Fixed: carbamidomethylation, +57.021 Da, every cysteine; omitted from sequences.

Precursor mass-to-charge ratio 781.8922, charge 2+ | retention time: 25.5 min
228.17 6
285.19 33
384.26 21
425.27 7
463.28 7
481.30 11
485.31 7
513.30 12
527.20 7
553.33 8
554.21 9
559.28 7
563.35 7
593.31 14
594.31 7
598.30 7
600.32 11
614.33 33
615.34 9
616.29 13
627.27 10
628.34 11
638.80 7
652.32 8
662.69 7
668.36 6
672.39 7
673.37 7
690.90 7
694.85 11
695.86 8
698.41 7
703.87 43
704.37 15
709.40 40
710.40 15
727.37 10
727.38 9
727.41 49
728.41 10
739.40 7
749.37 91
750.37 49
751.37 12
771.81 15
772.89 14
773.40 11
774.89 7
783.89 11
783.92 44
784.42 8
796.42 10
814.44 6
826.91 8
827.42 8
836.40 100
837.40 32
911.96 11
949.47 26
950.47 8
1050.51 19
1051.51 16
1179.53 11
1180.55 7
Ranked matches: {"GVQVETISPGDGRTF": "almost certain, 99%"}
Elemental formula: C67H107N19O24
Protein match: Peptidyl-prolyl cis-trans isomerase FKBP1A (FKBP1A, P62942)
Protein positions: 2-16
Organism: Homo sapiens
Precursor neutral mass: 1561.770 Da
Residues whose order the peaks leave open: G1-V2, G10-F15
Matched peaks: [(285.19, "b3"), (384.26, "b4"), (463.28, "y4-17"), (485.31, "a5"), (513.30, "b5"), (614.33, "b6"), (615.34, "b6+i"), (652.32, "y6"), (694.85, "y13-18^2"), (703.87, "y13^2"), (709.40, "b7-18"), (727.41, "b7"), (728.41, "b7+i"), (749.37, "y7"), (750.37, "y7+i"), (796.42, "b8-18"), (814.44, "b8"), (836.40, "y8"), (837.40, "y8+i"), (949.47, "y9"), (1050.51, "y10"), (1051.51, "y10+i"), (1179.53, "y11"), (1180.55, "y11+i")]

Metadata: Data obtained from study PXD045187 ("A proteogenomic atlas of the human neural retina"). This sample is of Homo sapiens origin. Retina homogenised, reduced/alkylated, in-solution digestion with trypsin, chymotrypsin or LysC+AspN; Evosep One C18 (30 samples/day), timsTOF Pro 2, positive mode dda-PASEF. Experimental condition: material: neural retina; clinical group: healthy (no visual impairment). Digestion protease: chymotrypsin. Data were collected on timsTOF Pro 2. Low-resolution MS/MS; allow 0.5 m/z on fragment masses.